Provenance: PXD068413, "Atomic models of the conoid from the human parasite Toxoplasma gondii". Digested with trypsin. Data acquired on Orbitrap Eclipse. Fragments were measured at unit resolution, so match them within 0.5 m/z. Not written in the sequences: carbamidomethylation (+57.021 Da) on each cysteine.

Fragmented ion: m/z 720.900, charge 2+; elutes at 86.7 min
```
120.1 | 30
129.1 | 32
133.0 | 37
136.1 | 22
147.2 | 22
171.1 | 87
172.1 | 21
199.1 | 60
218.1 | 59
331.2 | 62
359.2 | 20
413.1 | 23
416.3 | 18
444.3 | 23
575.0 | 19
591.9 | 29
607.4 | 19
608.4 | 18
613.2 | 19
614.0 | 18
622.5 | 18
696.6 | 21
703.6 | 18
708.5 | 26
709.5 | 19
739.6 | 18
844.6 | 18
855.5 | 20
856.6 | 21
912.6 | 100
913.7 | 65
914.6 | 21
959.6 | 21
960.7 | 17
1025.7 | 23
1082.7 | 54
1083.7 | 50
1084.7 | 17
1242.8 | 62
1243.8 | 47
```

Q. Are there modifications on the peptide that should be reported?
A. Negative.

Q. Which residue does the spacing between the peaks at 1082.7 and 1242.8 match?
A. Observed 160.1, residue mass 160.0, matched to cysteine (C) with carbamidomethylation.

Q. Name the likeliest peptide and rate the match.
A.
- VVCGLGFTYLLAK (0.99)

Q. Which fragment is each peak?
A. y1 at 147.2 | y2 at 218.1 | y4 at 444.3 | y5 at 607.4 | y6 at 708.5 | y7 at 855.5 | y8 at 912.6 | y9 at 1025.7 | y10 at 1082.7 | y11 at 1242.8 | b2 at 199.1 | b3 at 359.2 | b4 at 416.3 | y1-H2O at 129.1 | a2 at 171.1 | y3 or a3 at 331.2 | imm(F) at 120.1 | imm(Y) at 136.1 | y8 isotope at 913.7 | y11 isotope at 1243.8